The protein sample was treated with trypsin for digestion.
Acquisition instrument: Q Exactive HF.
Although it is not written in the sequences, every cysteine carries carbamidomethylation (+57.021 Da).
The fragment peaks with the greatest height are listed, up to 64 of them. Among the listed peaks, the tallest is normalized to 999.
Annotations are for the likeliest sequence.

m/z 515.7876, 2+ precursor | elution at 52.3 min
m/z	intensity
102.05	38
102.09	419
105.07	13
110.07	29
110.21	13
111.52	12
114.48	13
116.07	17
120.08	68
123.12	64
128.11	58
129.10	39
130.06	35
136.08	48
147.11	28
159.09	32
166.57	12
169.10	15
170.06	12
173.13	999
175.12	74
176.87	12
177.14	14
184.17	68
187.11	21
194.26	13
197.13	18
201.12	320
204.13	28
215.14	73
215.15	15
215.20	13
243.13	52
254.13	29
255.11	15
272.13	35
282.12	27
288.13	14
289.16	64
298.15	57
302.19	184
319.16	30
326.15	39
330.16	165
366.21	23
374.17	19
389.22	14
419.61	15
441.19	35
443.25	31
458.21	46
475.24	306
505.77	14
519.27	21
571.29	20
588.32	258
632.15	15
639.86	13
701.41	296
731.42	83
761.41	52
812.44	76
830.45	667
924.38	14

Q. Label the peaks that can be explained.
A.
175.12,y1
289.16,y2
475.24,y3
588.32,y4
701.41,y5
830.45,y6
201.12,b2
330.16,b3
443.25,b4
272.13,y2-NH3
458.21,y3-NH3
571.29,y4-NH3
812.44,y6-H2O
173.13,a2
215.14,int(IE-CO)
243.13,int(IE)
102.05,E immonium
159.09,W immonium

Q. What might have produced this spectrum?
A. SIELIWNR
Confidence in the match: high, 99%

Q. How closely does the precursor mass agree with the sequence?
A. -0.1 ppm, based on a calculated m/z of 515.7876.

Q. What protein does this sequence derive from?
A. Fibronectin type III domain-containing protein-like (LOC116286544, A0A6P8GZP3, Actinia tenebrosa), residues 852 to 859; number of other genes with the same peptide: 1.

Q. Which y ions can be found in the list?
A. y1, y2, y3, y4, y5 and y6.